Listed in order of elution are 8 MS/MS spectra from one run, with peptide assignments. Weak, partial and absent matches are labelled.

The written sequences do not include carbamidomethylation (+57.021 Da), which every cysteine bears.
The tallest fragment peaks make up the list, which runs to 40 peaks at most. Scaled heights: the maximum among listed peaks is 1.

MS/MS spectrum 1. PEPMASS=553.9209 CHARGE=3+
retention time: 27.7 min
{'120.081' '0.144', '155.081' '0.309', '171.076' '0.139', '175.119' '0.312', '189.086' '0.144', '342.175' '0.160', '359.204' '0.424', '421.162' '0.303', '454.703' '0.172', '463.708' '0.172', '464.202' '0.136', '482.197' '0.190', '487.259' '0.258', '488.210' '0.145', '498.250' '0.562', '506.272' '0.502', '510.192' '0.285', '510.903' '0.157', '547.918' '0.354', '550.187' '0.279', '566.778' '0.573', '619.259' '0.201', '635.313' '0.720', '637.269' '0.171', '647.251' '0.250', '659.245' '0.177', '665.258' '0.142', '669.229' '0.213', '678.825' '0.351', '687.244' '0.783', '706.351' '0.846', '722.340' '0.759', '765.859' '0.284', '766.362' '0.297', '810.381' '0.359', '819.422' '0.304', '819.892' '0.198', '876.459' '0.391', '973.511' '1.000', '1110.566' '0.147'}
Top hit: unidentified

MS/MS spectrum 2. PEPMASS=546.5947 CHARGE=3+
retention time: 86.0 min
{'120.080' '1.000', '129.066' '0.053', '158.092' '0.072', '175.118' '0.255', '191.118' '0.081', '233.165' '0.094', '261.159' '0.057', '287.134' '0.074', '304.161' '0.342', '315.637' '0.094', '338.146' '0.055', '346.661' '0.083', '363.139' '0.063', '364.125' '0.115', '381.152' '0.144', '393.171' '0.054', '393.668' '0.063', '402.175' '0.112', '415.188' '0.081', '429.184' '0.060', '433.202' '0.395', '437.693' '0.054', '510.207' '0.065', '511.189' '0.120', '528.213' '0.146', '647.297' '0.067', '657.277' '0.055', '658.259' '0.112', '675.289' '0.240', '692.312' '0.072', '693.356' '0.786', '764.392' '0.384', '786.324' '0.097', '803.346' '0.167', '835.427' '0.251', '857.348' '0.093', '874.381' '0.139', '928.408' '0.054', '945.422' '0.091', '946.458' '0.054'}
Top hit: QDHFFQAAFLEER (high, 99%)
Calculated monoisotopic mass: 1636.7634 Da; Bonds covered: 9 of 12; Protein: Pleckstrin (PLEK, P08567); Protein's organism: Homo sapiens; Specificity: one end was not made by the enzyme
Peak assignments:
* 120.080 = Imm-F
* 693.356 = y5
* 433.202 = y3
* 764.392 = y6
* 304.161 = y2
* 175.118 = y1
* 835.427 = y7
* 675.289 = b5
* 803.346 = b6
* 528.213 = b4
* 381.152 = b3
* 874.381 = b7
* 511.189 = b4-NH3
* 364.125 = b3-NH3
* 658.259 = b5-NH3
* 402.175 = b6(2+)
* 786.324 = b6-NH3
* 233.165 = internal FL-CO
* 857.348 = b7-NH3
* 945.422 = b8
* 415.188 = y3-H2O
* 287.134 = y2-NH3
* 158.092 = y1-NH3
* 510.207 = b4-H2O
* 363.139 = b3-H2O
* 393.668 = b6-NH3(2+)
* 429.184 = b7-NH3(2+)
* 261.159 = internal FL
* 657.277 = b5-H2O
* 338.146 = b5(2+)
* 946.458 = y8-NH3
* 393.171 = b6-H2O(2+)
* 437.693 = b7(2+)

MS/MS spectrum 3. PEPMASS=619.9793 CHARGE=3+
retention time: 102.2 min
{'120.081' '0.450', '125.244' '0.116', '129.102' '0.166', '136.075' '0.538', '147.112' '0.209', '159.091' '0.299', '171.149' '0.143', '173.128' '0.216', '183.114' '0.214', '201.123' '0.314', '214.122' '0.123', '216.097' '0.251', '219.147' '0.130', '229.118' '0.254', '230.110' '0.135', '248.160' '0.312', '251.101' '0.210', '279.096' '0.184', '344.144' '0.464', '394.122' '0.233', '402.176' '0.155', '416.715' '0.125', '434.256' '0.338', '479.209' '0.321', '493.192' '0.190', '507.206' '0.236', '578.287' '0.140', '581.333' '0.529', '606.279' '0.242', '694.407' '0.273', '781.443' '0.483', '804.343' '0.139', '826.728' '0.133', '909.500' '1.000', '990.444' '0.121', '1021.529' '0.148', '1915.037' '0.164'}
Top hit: LDDYVNTQGASLFSVTK (high, 99%)
Calculated monoisotopic mass: 1856.9156 Da; Bonds covered: 11 of 16; Protein: Plasminogen (PLG, P00747); Protein's organism: Homo sapiens; Specificity: one end was not made by the enzyme
Peak assignments:
* 909.500 = y9
* 136.075 = Imm-Y
* 581.333 = y5
* 781.443 = y7
* 344.144 = b3
* 120.081 = Imm-F
* 434.256 = y4
* 479.209 = a4
* 201.123 = a2
* 248.160 = y2
* 694.407 = y6
* 229.118 = b2
* 216.097 = internal NT
* 606.279 = b5
* 507.206 = b4
* 394.122 = internal DDY
* 251.101 = internal DY-CO
* 147.112 = y1
* 493.192 = internal DDYV
* 279.096 = internal DY
* 129.102 = y1-H2O
* 804.343 = b7-NH3
* 230.110 = internal TQ

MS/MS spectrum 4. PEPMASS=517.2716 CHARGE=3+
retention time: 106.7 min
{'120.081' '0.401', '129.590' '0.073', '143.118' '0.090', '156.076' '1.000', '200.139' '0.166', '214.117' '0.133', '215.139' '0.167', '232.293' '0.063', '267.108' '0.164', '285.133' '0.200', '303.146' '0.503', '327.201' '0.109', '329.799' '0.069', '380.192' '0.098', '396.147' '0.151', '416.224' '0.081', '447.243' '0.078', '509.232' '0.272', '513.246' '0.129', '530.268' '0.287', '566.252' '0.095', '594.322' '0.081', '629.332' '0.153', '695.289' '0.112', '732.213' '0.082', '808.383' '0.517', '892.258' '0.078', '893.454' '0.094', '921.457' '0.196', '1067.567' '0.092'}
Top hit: LEEHLEGIVNIFH (high, 99%)
Calculated monoisotopic mass: 1548.7936 Da; Bonds covered: 7 of 12; Protein: Protein S100-A12 (S100A12, P80511); Protein's organism: Homo sapiens; Specificity: one end was not made by the enzyme
Peak assignments:
* 156.076 = y1
* 808.383 = b7
* 303.146 = y2
* 120.081 = Imm-F
* 530.268 = y4
* 509.232 = b4
* 285.133 = y2-H2O
* 921.457 = b8
* 215.139 = a2
* 267.108 = internal EH
* 629.332 = y5
* 396.147 = internal EEH
* 214.117 = internal VN
* 513.246 = y4-NH3
* 327.201 = internal IVN
* 380.192 = internal EHL
* 416.224 = y3

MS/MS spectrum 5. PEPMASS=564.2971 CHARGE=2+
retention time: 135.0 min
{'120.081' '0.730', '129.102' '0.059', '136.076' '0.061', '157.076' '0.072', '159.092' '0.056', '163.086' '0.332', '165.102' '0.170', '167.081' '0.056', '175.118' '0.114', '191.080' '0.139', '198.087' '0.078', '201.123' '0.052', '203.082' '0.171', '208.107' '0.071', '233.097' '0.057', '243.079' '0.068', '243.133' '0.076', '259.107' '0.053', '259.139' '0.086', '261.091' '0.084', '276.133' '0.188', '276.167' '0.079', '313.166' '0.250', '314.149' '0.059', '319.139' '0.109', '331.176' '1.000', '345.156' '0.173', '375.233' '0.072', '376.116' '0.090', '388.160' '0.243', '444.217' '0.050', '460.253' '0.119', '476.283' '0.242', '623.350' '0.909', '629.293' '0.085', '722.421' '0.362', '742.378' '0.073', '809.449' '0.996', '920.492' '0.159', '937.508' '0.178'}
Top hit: [Carbamyl]-FQSVFTVTR (fairly high, 90%)
Calculated monoisotopic mass: 1126.5771 Da; Bonds covered: 8 of 8; Protein: Complement C1q subcomponent subunit C (C1QC, P02747); Protein's organism: Homo sapiens
Peak assignments:
* 809.449 = y7
* 623.350 = y5
* 120.081 = Imm-F
* 722.421 = y6
* 163.086 = a1
* 388.160 = b3-H2O
* 476.283 = y4
* 937.508 = y8
* 920.492 = y8-NH3
* 191.080 = b1
* 460.253 = y8-H2O(2+)
* 175.118 = y1
* 319.139 = b2
* 259.139 = y2-NH3
* 276.167 = y2
* 375.233 = y3
* 201.123 = internal TV

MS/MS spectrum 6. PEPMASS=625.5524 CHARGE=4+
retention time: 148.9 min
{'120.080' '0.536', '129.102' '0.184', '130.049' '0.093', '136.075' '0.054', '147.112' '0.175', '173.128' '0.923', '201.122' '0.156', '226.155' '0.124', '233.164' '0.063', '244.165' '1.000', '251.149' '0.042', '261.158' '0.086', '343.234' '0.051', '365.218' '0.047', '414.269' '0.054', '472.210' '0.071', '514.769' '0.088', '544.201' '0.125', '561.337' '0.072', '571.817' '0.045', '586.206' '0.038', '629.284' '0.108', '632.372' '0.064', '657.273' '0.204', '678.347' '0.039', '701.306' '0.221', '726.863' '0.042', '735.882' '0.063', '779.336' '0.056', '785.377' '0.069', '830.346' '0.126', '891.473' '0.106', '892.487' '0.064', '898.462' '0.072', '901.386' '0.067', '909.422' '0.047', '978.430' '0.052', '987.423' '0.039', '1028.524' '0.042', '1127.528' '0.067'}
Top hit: SLFTDLEAENDVLHCVAFAVPK with an aluminium ion in place of three protons (+23.958 Da); the site is not settled (fairly high, 90%)
Protein: Alpha-2-macroglobulin (A2M, P01023); Protein's organism: Homo sapiens
Peak assignments:
* 244.165 = y2
* 173.128 = a2
* 120.080 = Imm-F
* 701.306 = b6
* 129.102 = y1-H2O
* 147.112 = y1
* 201.122 = b2
* 830.346 = b7
* 226.155 = y2-H2O
* 891.473 = y8
* 514.769 = y9(2+)
* 261.158 = internal LF
* 561.337 = y5
* 901.386 = b8
* 632.372 = y6
* 233.164 = internal LF-CO
* 414.269 = y4
* 343.234 = y3
* 251.149 = internal LH
* 726.863 = y13-NH3(2+)
* 1028.524 = y9

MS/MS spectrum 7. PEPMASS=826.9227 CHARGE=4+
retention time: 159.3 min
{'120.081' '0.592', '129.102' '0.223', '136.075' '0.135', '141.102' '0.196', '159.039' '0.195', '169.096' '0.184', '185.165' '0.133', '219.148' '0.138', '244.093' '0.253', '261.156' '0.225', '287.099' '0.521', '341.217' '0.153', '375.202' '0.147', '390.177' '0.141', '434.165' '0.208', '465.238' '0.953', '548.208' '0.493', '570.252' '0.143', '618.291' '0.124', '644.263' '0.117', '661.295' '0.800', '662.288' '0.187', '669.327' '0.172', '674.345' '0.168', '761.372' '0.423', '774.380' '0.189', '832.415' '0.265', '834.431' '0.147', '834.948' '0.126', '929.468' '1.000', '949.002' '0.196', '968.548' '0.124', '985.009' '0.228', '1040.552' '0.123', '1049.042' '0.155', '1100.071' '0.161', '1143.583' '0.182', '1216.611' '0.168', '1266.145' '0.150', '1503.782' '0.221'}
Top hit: [Carbamyl]-DQFNLIVFSTEATQWRPSLVPASAENVNK (fairly high, 90%)
Calculated monoisotopic mass: 3303.6524 Da; Bonds covered: 14 of 28; Protein: Inter-alpha-trypsin inhibitor heavy chain H4 (ITIH4, Q14624); Protein's organism: Homo sapiens
Peak assignments:
* 929.468 = y9
* 465.238 = y9(2+)
* 661.295 = b5
* 120.081 = Imm-F
* 287.099 = b2
* 548.208 = b4
* 761.372 = y7
* 832.415 = y8
* 244.093 = internal EN
* 261.156 = y2
* 129.102 = y1-H2O
* 434.165 = b3
* 949.002 = y17(2+)
* 141.102 = internal PA-CO
* 159.039 = b1
* 774.380 = b6
* 169.096 = internal PA
* 674.345 = y6
* 1216.611 = y22(2+)
* 1049.042 = y19(2+)
* 341.217 = internal NLI
* 1266.145 = y23(2+)
* 375.202 = internal FNL
* 570.252 = internal PASAEN
* 390.177 = internal QFN
* 644.263 = b5-NH3

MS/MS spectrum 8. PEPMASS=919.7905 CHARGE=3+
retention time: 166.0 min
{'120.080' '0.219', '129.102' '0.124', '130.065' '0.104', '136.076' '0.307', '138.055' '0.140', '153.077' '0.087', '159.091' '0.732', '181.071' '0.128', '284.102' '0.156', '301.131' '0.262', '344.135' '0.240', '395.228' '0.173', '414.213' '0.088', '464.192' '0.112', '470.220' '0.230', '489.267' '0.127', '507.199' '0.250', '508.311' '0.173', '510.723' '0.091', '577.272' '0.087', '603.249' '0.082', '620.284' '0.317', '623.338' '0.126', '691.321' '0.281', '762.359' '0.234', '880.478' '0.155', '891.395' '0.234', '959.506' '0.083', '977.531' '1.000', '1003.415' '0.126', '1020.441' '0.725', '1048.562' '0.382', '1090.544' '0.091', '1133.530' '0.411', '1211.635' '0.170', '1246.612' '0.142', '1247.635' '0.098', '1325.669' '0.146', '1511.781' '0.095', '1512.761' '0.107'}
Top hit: [Carbamyl]-HYYIAAEEIIWNYAPSGIDIFTK (medium, 80%); else another sequence or form (very low, 20%)
Peak assignments:
* 977.531 = y9
* 159.091 = Imm-W
* 1020.441 = b8
* 1133.530 = b9
* 1048.562 = y10
* 620.284 = b4
* 136.076 = Imm-Y
* 691.321 = b5
* 301.131 = internal WN
* 507.199 = b3
* 344.135 = b2
* 891.395 = b7
* 762.359 = b6
* 120.080 = Imm-F
* 508.311 = y4
* 395.228 = y3
* 1211.635 = y11
* 880.478 = y8
* 1325.669 = y12
* 1246.612 = b10
* 181.071 = b1
* 489.267 = y9(2+)
* 623.338 = y5
* 129.102 = y1-H2O
* 464.192 = internal WNY
* 510.723 = b8(2+)
* 414.213 = internal IWN
* 577.272 = internal IWNY
* 153.077 = a1
* 959.506 = y9-H2O

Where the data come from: The sample material stems from Homo sapiens. The study compares the secreted proteome of human bone marrow mesenchymal stromal cells with that of leukocyte- and platelet-rich fibrin, an established growth-factor therapy, in the context of wound healing and regeneration. Conditioned media from three donors per group were analysed by label-free quantitative proteomics, with an additional pooled sample per group. Digestion enzyme: trypsin. These are HCD spectra acquired on LTQ Orbitrap Elite.